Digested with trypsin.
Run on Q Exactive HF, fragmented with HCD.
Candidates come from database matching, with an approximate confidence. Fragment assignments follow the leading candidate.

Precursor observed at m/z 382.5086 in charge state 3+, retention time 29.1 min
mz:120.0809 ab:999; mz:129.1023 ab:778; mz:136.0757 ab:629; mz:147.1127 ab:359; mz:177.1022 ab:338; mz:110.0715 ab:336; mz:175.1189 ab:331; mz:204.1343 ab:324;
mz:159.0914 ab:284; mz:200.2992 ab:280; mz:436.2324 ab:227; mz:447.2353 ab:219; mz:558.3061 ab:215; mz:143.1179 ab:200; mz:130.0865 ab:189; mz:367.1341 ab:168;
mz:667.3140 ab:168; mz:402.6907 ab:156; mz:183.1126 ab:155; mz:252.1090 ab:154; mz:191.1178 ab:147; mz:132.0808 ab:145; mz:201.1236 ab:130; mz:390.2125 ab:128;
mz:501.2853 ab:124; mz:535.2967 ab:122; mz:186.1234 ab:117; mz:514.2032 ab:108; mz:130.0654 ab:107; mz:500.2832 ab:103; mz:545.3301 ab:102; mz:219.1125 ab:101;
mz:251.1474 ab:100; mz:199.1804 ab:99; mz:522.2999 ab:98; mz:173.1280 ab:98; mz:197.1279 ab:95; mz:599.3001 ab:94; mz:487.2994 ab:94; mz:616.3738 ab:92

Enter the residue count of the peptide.
A total of 10 residues.

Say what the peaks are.
- 147.1127: y1+
- 204.1343: y2+
- 390.2125: y3+
- 447.2353: y4+
- 252.1090: b2+
- 367.1341: b3+
- 514.2032: b4+
- 129.1023: y1-H2O+
- 130.0865: y1-NH3+
- 186.1234: y2-H2O+
- 110.0715: imm(H)
- 120.0809: imm(F)
- 159.0914: imm(W)

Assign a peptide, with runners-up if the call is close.
NHDFNAGWGK
Confidence: 99%

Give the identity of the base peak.
The ion observed at m/z 120.0809 is imm(F). It represents the immonium ion of phenylalanine.